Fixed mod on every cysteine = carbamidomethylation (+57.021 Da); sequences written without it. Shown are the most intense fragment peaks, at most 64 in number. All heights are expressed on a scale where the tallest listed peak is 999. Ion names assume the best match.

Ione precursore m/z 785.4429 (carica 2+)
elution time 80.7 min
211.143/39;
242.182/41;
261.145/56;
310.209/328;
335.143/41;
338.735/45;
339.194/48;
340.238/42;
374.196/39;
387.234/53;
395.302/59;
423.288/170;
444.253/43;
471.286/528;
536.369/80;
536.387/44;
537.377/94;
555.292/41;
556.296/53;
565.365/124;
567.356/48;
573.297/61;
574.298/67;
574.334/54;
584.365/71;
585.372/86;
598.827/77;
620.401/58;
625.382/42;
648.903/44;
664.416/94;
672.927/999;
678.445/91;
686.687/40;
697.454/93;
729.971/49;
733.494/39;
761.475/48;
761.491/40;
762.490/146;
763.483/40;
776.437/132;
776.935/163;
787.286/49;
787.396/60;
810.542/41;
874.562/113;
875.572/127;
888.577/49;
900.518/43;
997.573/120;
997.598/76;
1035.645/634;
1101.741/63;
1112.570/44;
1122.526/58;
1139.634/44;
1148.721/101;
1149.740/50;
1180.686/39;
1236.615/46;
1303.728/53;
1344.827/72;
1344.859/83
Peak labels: no assignments
Top hit: none found
Precursor neutral mass: 1568.871 Da

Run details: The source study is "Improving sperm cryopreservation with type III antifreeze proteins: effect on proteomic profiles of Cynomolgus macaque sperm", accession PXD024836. Experimental condition: organism: Macaca fascicularis; material: sperm. Digestion was done with trypsin. Instrument | timsTOF Pro.